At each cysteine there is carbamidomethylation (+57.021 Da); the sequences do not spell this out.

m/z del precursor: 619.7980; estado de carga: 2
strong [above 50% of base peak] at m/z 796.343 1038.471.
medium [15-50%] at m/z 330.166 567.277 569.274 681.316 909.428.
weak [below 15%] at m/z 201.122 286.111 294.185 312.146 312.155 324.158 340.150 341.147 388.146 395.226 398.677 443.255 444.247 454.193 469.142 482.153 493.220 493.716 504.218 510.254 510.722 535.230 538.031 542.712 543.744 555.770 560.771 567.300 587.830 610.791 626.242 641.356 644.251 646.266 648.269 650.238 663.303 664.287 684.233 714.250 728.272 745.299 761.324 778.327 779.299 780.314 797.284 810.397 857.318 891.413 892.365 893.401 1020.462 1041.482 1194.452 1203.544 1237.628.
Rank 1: TVELDNGDTFK
Confidence in the match: firm, 99%
Other candidates: nothing close
Elemental formula: C53H83N13O21; Monoisotopic mass: 1237.5826 Da; Precursor mass error: -1.0 ppm; Bond coverage: 9 of 10; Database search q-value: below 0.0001; Source protein: Dipeptidyl aminopeptidase A (STE13, P33894); Position in protein: 794-804; Neutral mass: 1237.581 Da
Labelled peaks: [(1038.471, "y9"), (796.343, "y7"), (909.428, "y8"), (330.166, "b3"), (681.316, "y6"), (567.277, "y5"), (569.274, "y10^2"), (395.226, "y3"), (664.287, "y6-NH3"), (1020.462, "y9-H2O"), (510.254, "y4"), (891.413, "y8-H2O"), (388.146, "int. NGDT"), (443.255, "b4"), (398.677, "y7^2"), (312.155, "b3-H2O"), (778.327, "y7-H2O"), (201.122, "b2"), (663.303, "y6-H2O"), (294.185, "y2"), (610.791, "precursor-H2O^2")]

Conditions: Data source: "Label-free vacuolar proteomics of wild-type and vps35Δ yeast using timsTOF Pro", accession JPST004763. This sample is of Saccharomyces cerevisiae origin. Recorded for this sample: strain: BY4741; material: isolated vacuoles; genotype: vps35 deletion; time: stationary phase. Proteolytic enzyme: trypsin. Source instrument: timsTOF Pro.